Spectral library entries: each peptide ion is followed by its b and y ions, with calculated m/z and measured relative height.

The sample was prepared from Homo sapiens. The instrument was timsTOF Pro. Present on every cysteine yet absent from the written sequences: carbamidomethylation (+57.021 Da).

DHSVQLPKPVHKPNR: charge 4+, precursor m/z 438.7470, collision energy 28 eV
253.093 506 b2
284.130 84 b5^2
289.162 121 y2
326.188 176 y5^2
340.125 461 b3
386.215 999 y3
424.248 264 y7^2
439.194 307 b4
488.296 184 y8^2
514.310 215 y4
536.822 176 y9^2
551.306 174 b10^2
567.252 463 b5
593.364 102 y10^2
651.369 205 y5
657.394 94 y11^2
680.336 168 b6
750.437 141 y6
750.444 78 y13^2
777.389 108 b7
847.490 315 y7
975.585 23 y8
1072.637 72 y9

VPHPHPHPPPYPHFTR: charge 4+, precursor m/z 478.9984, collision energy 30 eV
212.121 407 y3^2
276.167 585 y2
329.177 407 y5^2
333.180 285 b6^2
334.187 392 b3
401.709 214 b7^2
410.709 385 y6^2
423.235 628 y3
450.235 478 b8^2
459.235 820 y7^2
507.761 863 y8^2
556.288 435 y9^2
560.294 592 y4
568.299 442 b5
657.347 999 y5
673.344 614 y11^2
802.411 457 b7
820.410 214 y6
917.463 635 y7
1014.516 178 y8
1111.568 86 y9

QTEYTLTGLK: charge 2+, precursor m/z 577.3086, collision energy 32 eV
260.197 224 y2
317.218 706 y3
359.156 308 b3
418.266 442 y4
531.350 815 y5
632.398 999 y6
795.461 328 y7
894.420 273 b8
924.504 333 y8
1025.551 65 y9

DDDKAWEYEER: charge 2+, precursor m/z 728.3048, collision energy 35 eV
231.061 280 b2
304.162 447 y2
346.088 70 b3
433.204 524 y3
474.183 719 b4
545.220 314 b5
596.267 985 y4
725.310 755 y5
731.299 224 b6
860.342 608 b7
911.389 999 y6
982.427 552 y7
1110.521 210 y8
1281.491 77 b10

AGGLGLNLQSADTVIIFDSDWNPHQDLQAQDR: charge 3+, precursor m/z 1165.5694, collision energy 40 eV
290.146 490 y2
356.193 144 b5
469.277 419 b6
583.320 999 b7
604.294 317 y10^2
617.300 138 y5
661.316 275 y11^2
696.404 335 b8
730.384 467 y6
824.462 449 b9
855.385 568 y14^2
911.495 287 b10
973.470 60 y8
986.433 161 y16^2
1042.975 305 y17^2
1097.559 66 b12
1099.517 150 y18^2
1110.529 72 y9
1149.051 544 y19^2
1198.606 401 b13
1199.575 132 y20^2
1207.581 281 y10
1257.088 72 y21^2
1261.619 401 b24^2
1292.607 138 y22^2
1297.675 317 b14
1336.123 377 y23^2
1400.152 425 y24^2
1456.694 371 y25^2
1513.716 341 y26^2

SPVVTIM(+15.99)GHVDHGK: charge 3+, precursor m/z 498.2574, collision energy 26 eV
204.134 843 y2
284.160 400 b3
341.193 621 y3
383.229 259 b4
456.220 481 y4
484.277 407 b5
505.248 577 y9^2
555.289 422 y5
555.772 999 y10^2
597.361 126 b6
605.306 355 y11^2
654.840 555 y12^2
692.347 363 y6
749.369 170 y7
896.404 377 y8
1009.488 215 y9